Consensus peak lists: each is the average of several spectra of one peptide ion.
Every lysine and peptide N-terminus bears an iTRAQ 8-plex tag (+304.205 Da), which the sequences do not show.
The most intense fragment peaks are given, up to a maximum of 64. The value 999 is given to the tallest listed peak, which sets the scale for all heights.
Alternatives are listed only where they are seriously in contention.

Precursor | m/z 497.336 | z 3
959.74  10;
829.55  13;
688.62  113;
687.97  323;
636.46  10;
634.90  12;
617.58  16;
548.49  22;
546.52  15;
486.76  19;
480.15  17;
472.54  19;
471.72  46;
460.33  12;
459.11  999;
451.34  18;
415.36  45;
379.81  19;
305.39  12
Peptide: VGLALALKP [tentative] / VGIALALKP [tentative]
These differ only by I and L, which have the same mass.
Explained peaks, assuming the first:
459.11,y6++
687.97,b8++
471.72,b7++
415.36,b6++
548.49,y2
829.55,b6

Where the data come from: The specimen is from Arabidopsis thaliana. Fragmented using CID. Fragments were measured at unit resolution, so match them within 0.5 m/z.